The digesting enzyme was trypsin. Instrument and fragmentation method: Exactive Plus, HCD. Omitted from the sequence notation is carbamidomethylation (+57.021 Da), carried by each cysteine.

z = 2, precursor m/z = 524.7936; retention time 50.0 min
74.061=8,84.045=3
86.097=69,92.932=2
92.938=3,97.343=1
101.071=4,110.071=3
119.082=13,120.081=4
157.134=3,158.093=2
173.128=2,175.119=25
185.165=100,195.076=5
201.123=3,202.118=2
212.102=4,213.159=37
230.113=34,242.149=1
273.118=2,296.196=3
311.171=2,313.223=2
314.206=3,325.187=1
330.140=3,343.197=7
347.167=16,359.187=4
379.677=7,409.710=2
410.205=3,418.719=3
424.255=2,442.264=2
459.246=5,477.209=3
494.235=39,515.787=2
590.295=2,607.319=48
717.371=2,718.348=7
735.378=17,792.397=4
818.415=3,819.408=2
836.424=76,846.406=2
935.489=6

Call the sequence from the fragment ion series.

Charge 2+ and m/z 524.7936 put the neutral mass of the precursor at 1047.573 Da.

y ions in order from the C-terminus, measured from water plus a proton (19.018):
y1 175.119: +156.101 = R
y3 347.167: +172.048 = a mass that would fit D + G
y4 494.235: +147.068 = F
y5 607.319: +113.084 = L/I
y6 735.378: +128.059 = Q
y7 836.424: +101.046 = T
y8 935.489: +99.065 = V
Last y -> MH+ (whole peptide): 113.09 = L/I

b series from the N-terminal end, starting value H+ (1.007):
b2 213.159: +212.152 = a mass that would fit L/I + V
b3 314.206: +101.047 = T
b4 442.264: +128.058 = Q

What the steps support is LVTQLF<172.048>R; they leave the rest open. L is written for L/I.

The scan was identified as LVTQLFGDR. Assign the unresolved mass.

Gap 172.048 -> GD (172.048)
The whole peptide comes to 1047.571 Da, against 1047.573 measured.

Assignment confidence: confident
Peak labels:
ion	m/z
y1	175.119
y3	347.167
y4	494.235
y5	607.319
y6	735.378
y7	836.424
y7 2+	418.719
y8	935.489
b2	213.159
b3	314.206
b4	442.264
y1-NH3	158.093
y2-NH3	273.118
y3-NH3	330.140
y4-NH3	477.209
y5-NH3	590.295
y6-H2O	717.371
y6-NH3	718.348
y6-H2O 2+	359.187
y7-H2O	818.415
y7-H2O 2+	409.710
y7-NH3 2+	410.205
y8-H2O 2+	459.246
b3-H2O	296.196
b4-H2O	424.255
a2	185.165
p-H2O 2+	515.787
internal VT-CO	173.128
internal VT	201.123
internal TQ-CO	202.118
internal TQ-H2O	212.102
internal TQ	230.113
internal QL	242.149
internal TQL-H2O	325.187
internal TQL	343.197
immonium T	74.061
immonium Q-NH3	84.045
immonium L/I	86.097
immonium Q	101.071
immonium F	120.081